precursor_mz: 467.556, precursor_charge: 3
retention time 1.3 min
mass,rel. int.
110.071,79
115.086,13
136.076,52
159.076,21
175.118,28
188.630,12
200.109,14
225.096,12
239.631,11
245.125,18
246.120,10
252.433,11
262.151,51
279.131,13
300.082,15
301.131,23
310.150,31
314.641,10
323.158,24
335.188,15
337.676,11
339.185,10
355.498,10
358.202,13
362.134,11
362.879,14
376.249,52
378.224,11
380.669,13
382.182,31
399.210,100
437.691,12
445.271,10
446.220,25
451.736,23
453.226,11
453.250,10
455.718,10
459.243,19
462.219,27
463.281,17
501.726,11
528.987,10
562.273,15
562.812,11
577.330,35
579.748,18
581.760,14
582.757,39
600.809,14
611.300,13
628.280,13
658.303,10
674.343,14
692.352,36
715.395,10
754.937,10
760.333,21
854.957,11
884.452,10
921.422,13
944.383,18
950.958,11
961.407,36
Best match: (+304.21)-ASNDM(+15.99)YHSR (0.99)
Modifications: a TMTpro tag on the N-terminus and oxidation on M5 | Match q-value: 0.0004 | From protein: Cystatin-C (CST3, P01034) | Protein's organism: Homo sapiens | Neutral mass: 1399.646 Da | Order taken from the database: none
Annotated peaks: 110.071 [imm(H)] | 136.076 [imm(Y)] | 175.118 [y1] | 200.109 [y3^2] | 225.096 [int. HS] | 245.125 [y2-NH3] | 262.151 [y2] | 301.131 [int. YH] | 376.249 [b1] | 382.182 [y3-NH3] | 399.210 [y3] | 445.271 [b2-H2O] | 446.220 [p-CH4SO^3] | 463.281 [b2] | 562.273 [y4] | 577.330 [b3] | 674.343 [b4-H2O] | 692.352 [b4] | 760.333 [y6-CH4SO] | 961.407 [y8-CH4SO]

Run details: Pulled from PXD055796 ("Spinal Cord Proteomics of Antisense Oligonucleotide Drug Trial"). Species of origin: Homo sapiens. Recorded for this sample: run type: fraction series; material: spinal cord tissue; extract: high-pH reversed-phase peptide fraction; fraction: 49. Digestion was done with trypsin. For these measurements the instrument was Orbitrap Astral and fragmentation was done by HCD.